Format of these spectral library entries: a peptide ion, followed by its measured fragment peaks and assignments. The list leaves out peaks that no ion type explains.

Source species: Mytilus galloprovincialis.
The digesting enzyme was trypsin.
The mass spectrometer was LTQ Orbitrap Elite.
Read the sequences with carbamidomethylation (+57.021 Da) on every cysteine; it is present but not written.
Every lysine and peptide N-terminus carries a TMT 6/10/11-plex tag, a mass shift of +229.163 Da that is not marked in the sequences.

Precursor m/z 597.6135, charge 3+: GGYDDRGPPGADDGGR
(112.087,1651) [imm R-NH3]
(136.076,2442) [imm Y]
(155.082,1254) [internal-GP]
(158.092,4259) [y(1)-NH3]
(175.119,4566) [y(1)]
(215.114,1251) [y(2)-NH3]
(230.170,6142) [tag ion]
(272.135,1322) [y(3)-NH3]
(289.162,10000) [y(3)]
(341.145,821) [internal-PGAD]
(344.213,1143) [b(2)]
(387.162,748) [y(4)-NH3]
(404.189,4050) [y(4)]
(456.172,781) [internal-PGADD]
(467.216,647) [b(7)-NH3^2]
(475.730,1050) [b(7)^2]
(479.282,887) [a(3)]
(507.274,1188) [b(3)]
(601.288,798) [b(10)^2]
(622.303,5235) [b(4)]
(647.275,2426) [y(7)]
(727.299,1054) [y(8)-NH3]
(737.332,3259) [b(5)]
(744.327,7486) [y(8)]
(823.367,706) [y(9)-H2O]
(841.380,2435) [y(9)]
(876.408,1035) [b(6)-NH3]
(881.372,1212) [y(10)-NH3]
(898.401,3938) [y(10)]
(933.424,2614) [b(7)-NH3]
(1054.503,1255) [y(11)]
(1169.536,1562) [y(12)]
(1387.640,1313) [b(12)]
(1502.672,1752) [b(13)]
Match confidence: almost certain

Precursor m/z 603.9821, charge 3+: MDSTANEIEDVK
(102.055,1032) [imm E]
(230.171,9985) [tag ion]
(376.276,10000) [y(1)]
(475.345,2318) [y(2)]
(590.372,1826) [y(3)]
(636.321,1092) [a(4)]
(646.307,1896) [b(4)-H2O]
(664.320,1598) [b(4)]
(719.410,1318) [y(4)]
(735.354,1589) [b(5)]
(978.442,2203) [b(7)]
Match confidence: almost certain

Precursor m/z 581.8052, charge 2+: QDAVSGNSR
(112.087,1222) [imm R-NH3]
(175.119,5425) [y(1)]
(230.171,9038) [tag ion]
(245.124,2095) [y(2)-NH3]
(259.104,727) [internal-SGN]
(262.152,1483) [y(2)]
(330.234,1933) [a(1)]
(346.136,648) [internal-SGNS]
(358.230,2266) [b(1)]
(359.169,1617) [y(3)-NH3]
(433.218,1274) [y(4)]
(473.256,8005) [b(2)]
(503.221,1128) [y(5)-NH3]
(516.301,777) [a(3)]
(520.248,1644) [y(5)]
(544.294,6973) [b(3)]
(615.365,865) [a(4)]
(643.361,4444) [b(4)]
(690.353,10000) [y(7)]
(730.392,1829) [b(5)]
(787.413,1792) [b(6)]
(805.382,2785) [y(8)]
(1162.599,6608) [precursor]
Match confidence: almost certain

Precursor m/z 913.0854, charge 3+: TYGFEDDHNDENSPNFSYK
(110.071,7554) [imm H]
(120.081,816) [imm F]
(136.076,396) [imm Y]
(212.103,1196) [internal-PN]
(225.098,476) [internal-DH-CO]
(230.077,323) [internal-ND]
(230.170,5801) [tag ion]
(252.109,707) [internal-HN]
(253.093,669) [internal-DH]
(303.223,792) [a(1)]
(331.217,1918) [b(1)]
(359.170,241) [internal-PNF]
(367.135,817) [internal-DHN]
(376.275,2566) [y(1)]
(466.283,331) [a(2)]
(482.161,489) [internal-DDHN]
(494.280,1105) [b(2)]
(539.338,2366) [y(2)]
(551.302,2090) [b(3)]
(626.370,3638) [y(3)]
(670.376,1248) [a(4)]
(698.370,2136) [b(4)]
(773.438,2356) [y(4)]
(827.414,1379) [b(5)]
(870.455,617) [y(5)-NH3]
(887.480,1641) [y(5)]
(942.439,3425) [b(6)]
(984.533,3291) [y(6)]
(1056.437,344) [b(16)^2]
(1057.466,10000) [b(7)]
(1071.564,626) [y(7)]
(1308.568,884) [b(9)]
(1406.562,927) [b(10)-NH3]
(1423.593,1953) [b(10)]
Match confidence: almost certain